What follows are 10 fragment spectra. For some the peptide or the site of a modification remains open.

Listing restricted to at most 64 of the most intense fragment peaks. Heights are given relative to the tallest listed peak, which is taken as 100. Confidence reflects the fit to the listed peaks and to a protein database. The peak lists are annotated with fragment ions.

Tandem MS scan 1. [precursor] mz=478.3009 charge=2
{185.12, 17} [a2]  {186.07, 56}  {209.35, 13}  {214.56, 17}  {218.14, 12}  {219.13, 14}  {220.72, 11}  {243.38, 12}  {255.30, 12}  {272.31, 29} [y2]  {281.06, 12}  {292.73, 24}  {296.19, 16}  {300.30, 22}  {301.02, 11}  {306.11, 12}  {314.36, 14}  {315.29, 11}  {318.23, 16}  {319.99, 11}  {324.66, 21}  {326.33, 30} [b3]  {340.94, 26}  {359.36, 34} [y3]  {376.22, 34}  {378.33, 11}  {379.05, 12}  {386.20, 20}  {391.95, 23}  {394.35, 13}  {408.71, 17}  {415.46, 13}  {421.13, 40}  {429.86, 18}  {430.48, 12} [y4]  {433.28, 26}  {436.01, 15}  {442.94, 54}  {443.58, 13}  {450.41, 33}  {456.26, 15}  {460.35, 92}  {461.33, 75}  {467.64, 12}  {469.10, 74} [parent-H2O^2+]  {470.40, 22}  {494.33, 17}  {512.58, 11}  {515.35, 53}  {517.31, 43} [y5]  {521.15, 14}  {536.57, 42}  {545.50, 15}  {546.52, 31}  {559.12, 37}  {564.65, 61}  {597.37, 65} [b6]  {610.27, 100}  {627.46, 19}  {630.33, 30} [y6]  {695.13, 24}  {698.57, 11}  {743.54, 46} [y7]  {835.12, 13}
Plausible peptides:
  LVLLSASPR	strong

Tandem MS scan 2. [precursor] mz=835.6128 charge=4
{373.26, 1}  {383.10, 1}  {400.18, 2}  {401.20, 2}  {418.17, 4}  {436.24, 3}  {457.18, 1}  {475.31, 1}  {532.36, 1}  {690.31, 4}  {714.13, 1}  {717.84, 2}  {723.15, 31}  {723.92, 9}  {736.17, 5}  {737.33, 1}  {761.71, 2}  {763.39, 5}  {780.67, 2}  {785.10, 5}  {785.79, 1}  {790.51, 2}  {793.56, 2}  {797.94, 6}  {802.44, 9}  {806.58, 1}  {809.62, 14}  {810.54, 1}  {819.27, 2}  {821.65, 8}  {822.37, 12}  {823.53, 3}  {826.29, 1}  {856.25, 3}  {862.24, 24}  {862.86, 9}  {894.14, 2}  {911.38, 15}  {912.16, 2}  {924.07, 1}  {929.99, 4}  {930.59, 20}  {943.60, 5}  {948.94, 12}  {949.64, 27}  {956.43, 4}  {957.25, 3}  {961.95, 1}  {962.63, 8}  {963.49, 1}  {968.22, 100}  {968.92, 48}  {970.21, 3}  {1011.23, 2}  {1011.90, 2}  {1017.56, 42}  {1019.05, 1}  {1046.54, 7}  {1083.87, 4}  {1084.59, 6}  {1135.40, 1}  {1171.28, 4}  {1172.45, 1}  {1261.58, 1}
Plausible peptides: not identified

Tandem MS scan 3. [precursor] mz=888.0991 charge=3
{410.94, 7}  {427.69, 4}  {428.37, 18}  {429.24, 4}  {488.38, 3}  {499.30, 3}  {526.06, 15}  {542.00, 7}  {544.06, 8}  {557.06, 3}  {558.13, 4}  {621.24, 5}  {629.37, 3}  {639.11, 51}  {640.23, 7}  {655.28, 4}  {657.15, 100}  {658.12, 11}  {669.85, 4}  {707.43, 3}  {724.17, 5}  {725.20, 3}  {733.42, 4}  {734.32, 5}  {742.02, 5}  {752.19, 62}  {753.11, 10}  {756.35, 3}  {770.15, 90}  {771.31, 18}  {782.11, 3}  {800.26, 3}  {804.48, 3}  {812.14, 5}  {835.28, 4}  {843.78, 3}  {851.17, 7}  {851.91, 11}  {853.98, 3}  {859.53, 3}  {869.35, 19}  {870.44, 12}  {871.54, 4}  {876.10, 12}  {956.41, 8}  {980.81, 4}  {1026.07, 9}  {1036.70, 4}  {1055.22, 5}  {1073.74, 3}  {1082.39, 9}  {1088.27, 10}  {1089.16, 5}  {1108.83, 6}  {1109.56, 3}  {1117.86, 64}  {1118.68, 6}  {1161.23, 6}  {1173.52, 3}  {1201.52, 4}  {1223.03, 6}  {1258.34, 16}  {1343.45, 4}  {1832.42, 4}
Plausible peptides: unknown

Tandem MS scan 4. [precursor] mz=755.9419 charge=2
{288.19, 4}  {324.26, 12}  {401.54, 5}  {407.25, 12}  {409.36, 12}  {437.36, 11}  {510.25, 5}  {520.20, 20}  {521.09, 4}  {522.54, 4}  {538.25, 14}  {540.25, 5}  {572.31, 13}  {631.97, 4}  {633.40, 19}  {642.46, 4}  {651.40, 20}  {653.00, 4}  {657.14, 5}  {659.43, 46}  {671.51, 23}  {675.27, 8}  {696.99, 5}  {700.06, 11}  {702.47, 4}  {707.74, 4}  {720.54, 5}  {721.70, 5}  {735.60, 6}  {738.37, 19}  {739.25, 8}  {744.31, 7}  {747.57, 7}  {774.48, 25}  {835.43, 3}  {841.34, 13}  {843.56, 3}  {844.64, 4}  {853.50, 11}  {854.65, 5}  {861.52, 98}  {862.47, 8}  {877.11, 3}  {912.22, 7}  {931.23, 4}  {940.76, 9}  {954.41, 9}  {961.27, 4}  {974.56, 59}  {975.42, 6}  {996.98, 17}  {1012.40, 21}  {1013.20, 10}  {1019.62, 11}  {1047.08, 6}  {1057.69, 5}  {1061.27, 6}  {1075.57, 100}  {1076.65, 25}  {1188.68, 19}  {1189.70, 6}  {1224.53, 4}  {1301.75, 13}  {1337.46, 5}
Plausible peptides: unknown

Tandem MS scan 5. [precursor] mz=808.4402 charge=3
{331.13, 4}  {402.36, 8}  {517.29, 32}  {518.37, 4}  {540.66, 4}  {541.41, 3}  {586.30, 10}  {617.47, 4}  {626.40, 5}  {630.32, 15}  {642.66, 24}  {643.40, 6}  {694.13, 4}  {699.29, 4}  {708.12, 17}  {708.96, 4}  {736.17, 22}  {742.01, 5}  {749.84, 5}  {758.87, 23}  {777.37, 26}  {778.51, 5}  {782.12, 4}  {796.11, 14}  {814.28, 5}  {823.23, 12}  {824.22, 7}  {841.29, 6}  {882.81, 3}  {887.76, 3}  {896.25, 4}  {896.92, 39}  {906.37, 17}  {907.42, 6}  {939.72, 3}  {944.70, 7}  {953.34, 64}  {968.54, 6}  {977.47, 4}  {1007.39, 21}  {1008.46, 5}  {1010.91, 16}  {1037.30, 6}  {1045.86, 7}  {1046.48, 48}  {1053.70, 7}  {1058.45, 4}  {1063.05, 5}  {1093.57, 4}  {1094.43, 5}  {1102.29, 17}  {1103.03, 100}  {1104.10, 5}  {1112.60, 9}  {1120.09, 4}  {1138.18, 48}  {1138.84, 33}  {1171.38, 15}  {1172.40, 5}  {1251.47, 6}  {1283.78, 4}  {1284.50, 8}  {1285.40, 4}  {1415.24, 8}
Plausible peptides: unknown

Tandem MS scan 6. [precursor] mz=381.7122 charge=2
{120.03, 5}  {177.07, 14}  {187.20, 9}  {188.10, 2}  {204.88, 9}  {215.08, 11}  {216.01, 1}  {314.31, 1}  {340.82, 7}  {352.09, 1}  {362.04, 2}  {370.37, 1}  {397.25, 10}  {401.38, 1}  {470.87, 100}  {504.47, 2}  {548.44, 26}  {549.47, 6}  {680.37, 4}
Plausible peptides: none found

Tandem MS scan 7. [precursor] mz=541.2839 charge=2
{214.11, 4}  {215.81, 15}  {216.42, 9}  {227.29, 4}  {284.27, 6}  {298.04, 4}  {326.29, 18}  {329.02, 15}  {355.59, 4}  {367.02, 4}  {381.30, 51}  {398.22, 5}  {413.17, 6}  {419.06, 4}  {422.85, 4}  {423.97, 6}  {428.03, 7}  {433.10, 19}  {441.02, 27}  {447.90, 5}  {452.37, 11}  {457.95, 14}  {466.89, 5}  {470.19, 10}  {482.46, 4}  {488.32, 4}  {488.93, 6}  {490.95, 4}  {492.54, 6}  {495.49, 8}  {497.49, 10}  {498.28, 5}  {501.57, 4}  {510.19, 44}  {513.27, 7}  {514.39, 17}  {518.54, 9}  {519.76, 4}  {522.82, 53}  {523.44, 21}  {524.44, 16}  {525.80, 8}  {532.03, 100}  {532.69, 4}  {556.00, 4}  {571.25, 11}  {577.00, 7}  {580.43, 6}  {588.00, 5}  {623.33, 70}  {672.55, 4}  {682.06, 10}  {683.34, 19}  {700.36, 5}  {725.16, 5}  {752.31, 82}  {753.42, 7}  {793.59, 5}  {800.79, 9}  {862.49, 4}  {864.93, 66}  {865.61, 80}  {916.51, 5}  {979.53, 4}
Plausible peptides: no confident match

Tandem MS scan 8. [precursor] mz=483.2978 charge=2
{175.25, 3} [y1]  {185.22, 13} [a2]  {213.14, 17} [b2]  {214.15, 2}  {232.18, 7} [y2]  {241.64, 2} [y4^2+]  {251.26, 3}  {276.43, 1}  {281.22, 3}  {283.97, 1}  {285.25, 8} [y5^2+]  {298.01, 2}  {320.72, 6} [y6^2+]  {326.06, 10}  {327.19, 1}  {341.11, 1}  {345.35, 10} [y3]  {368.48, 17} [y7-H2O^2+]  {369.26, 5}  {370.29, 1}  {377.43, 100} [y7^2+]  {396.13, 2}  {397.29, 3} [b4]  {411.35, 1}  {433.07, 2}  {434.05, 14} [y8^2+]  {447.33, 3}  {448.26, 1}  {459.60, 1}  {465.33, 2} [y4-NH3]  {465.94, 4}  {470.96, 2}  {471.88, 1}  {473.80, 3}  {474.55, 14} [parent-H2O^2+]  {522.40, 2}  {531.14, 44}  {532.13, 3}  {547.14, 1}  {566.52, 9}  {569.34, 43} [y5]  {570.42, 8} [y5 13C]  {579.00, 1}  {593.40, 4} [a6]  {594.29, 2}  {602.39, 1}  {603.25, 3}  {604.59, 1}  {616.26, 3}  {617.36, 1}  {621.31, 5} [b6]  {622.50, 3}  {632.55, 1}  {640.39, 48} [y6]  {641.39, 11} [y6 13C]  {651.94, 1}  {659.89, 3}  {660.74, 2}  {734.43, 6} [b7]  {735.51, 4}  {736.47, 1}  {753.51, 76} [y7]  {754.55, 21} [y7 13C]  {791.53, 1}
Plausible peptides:
  VILASHLGR	strong

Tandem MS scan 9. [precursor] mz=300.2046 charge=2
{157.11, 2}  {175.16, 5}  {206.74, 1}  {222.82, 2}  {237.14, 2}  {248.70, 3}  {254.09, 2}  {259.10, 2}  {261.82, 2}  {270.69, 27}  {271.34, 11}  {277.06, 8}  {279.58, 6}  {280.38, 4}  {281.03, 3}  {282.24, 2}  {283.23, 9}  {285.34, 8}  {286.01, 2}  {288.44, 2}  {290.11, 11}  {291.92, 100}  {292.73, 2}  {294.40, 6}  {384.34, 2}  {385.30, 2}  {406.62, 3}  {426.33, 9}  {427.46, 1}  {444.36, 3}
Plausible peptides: no reliable match

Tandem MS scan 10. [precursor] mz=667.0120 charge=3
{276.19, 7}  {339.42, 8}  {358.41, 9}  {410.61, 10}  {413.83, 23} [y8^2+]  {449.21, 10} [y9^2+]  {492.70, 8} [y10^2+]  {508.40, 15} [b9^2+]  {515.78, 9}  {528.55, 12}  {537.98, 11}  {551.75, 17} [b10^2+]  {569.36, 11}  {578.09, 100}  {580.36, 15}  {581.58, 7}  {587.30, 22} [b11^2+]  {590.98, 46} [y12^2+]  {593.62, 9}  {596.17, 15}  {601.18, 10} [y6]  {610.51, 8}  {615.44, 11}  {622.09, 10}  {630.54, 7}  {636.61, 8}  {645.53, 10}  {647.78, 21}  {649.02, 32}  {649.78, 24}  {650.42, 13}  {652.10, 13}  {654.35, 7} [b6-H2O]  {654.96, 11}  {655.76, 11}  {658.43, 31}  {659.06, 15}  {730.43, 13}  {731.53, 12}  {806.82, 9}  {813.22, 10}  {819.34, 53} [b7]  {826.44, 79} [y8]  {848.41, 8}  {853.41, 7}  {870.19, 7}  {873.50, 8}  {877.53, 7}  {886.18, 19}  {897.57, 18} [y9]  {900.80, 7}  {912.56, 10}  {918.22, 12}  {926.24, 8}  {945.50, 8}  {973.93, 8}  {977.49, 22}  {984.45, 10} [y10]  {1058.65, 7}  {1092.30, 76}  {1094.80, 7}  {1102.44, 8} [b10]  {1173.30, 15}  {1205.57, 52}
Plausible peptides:
  HSVSC[+57.0215]TFPVSAPQGNGLLK	strong

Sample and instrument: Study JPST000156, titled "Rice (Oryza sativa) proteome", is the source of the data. The sample was obtained from Oryza sativa. Enzyme used for proteolysis: trypsin. The instrument was LTQ Orbitrap. Low-resolution MS/MS; allow 0.5 m/z on fragment masses.